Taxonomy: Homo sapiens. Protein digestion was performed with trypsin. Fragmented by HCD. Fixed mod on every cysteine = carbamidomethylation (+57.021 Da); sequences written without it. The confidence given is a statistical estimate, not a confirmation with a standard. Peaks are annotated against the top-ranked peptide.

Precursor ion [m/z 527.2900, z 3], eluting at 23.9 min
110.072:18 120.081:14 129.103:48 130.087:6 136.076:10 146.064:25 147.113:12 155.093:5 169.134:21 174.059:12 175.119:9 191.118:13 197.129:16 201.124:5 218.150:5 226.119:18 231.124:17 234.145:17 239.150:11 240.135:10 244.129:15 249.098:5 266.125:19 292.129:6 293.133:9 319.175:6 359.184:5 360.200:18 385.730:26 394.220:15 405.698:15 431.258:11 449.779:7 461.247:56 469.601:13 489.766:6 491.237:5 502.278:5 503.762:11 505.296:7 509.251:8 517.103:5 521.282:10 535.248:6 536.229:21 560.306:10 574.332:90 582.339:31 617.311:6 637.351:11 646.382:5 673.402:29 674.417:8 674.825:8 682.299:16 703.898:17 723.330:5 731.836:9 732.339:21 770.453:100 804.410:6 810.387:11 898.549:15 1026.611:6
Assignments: y7 770.453, y5 574.332, y4 461.247, y10²⁺ 582.339, y6 673.402, y7²⁺ 385.730, int(PV-CO) 169.134, int(HQ) 266.125, y3 360.200, Imm-H 110.072, y4²⁺ 231.124, b5 682.299, int(PV) 197.129, y8 898.549, int(KHQ) 394.220, b6²⁺ 405.698, b8²⁺ 503.762, y11³⁺ 431.258, prec-H2O³⁺ 521.282, b9²⁺ 560.306, y1 175.119, y9-NH3²⁺ 505.296, y8²⁺ 449.779, y9 1026.611, y11²⁺ 646.382
Top hit: [+43.0058]-MNKHQKPVLTGQR, probability 99%
Mods: carbamylation on the N-terminus
Molecular formula: C66H114N24O19S
Monoisotopic mass: 1578.8413 Da
Precursor mass error: +4.4 ppm
Share of listed intensity explained: 58%
From protein: eIF5-mimic protein 1 (BZW2, Q9Y6E2)
Taxon: Homo sapiens
Neutral mass: 1578.848 Da
Residues the ladder does not order: M1-N2, G11-Q12